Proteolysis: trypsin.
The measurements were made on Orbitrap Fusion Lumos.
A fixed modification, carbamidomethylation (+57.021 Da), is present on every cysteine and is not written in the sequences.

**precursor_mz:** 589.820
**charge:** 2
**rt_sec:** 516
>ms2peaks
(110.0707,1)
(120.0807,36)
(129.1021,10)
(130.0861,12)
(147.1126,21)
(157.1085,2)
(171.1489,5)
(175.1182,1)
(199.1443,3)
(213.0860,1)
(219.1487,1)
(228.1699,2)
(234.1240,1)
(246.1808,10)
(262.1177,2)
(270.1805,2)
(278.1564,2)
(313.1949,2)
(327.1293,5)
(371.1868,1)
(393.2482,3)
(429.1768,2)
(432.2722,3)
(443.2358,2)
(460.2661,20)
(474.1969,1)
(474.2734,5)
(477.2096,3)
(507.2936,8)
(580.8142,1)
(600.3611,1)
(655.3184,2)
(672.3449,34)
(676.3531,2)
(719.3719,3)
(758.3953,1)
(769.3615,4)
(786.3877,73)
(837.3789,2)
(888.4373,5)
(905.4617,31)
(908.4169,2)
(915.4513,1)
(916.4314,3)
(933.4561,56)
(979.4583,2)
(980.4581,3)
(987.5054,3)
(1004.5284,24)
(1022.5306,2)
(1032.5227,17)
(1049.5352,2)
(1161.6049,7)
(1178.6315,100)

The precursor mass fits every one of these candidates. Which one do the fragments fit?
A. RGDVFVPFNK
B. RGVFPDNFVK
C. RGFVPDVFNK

RGVFPDNFVK (B). b and y ions matched in the spectrum: 3 for A, 12 for B and 7 for C.

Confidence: 99%
Assignments: y1 = 147.1126; y2 = 246.1808; y3 = 393.2482; y4 = 507.2936; y6 = 719.3719; y9 = 1022.5306; b3 = 313.1949; b4 = 460.2661; b6 = 672.3449; b7 = 786.3877; b8 = 933.4561; b9 = 1032.5227; y1-H2O = 129.1021; y1-NH3 = 130.0861; y2-H2O = 228.1699; b4-NH3 = 443.2358; b6-NH3 = 655.3184; b7-NH3 = 769.3615; b8-H2O = 915.4513; b8-NH3 = 916.4314; a4 = 432.2722; a7 = 758.3953; a8 = 905.4617; a9 = 1004.5284; parent-H2O++ = 580.8142; parent = 1178.6315; internal-PD = 213.0860; internal-NF-CO = 234.1240; internal-NF = 262.1177; internal-PDN = 327.1293; internal-FPDN = 474.1969; immonium F = 120.0807